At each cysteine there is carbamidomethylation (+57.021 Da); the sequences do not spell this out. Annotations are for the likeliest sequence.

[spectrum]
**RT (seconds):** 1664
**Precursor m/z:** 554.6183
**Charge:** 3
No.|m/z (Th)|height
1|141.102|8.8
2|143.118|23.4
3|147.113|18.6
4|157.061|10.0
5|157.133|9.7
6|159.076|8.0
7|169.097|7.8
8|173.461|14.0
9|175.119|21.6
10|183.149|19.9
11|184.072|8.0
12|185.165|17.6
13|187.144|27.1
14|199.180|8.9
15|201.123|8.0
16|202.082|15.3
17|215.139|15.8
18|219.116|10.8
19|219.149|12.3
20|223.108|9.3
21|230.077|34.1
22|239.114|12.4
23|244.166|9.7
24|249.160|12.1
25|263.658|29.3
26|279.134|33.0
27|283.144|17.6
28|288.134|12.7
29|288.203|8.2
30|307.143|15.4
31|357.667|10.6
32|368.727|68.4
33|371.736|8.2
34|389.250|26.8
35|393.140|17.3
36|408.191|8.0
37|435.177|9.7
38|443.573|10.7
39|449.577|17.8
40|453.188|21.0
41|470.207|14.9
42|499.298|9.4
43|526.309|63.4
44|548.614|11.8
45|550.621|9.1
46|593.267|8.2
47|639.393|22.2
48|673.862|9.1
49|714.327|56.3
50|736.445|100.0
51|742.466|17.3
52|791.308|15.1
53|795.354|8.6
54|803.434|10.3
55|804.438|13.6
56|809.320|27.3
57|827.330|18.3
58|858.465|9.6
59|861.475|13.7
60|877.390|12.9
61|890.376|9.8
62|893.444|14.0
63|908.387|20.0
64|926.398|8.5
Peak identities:
y1 +R	175.119
y2 +L	288.203
y3 +T	389.250
y4 +H	526.309
y4 2+	263.658
y5 +L	639.393
y6 +P	736.445
y6 2+	368.727
y12 2+	673.862
y12 3+	449.577
b3 +EWH	453.188
b7	827.330
b8 +V	926.398
b3-H2O	435.177
b7-H2O	809.320
b8-H2O	908.387
a2	288.134
parent-H2O 3+	548.614
int TL-CO	187.144
int TL	215.139
int HT	239.114
Ranked matches: {"EWHTEGSVPLHTLR": 0.99}
Mods: none
Theoretical neutral mass: 1660.8322 Da
Precursor mass error: +0.6 ppm
Share of listed intensity explained: 47%
Backbone bonds with an ion: 9 of 13
Neutral mass: 1660.833 Da

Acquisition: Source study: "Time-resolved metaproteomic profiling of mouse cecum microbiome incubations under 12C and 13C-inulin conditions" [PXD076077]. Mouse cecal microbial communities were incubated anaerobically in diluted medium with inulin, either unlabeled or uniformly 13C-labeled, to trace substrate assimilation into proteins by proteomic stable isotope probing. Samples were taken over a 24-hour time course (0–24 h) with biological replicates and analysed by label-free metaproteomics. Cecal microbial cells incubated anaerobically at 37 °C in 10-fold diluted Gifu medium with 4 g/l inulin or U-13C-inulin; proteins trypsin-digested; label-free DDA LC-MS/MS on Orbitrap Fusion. The proteins had been digested by trypsin. The peptide ions were fragmented by HCD; the mass spectrometer was Orbitrap Fusion.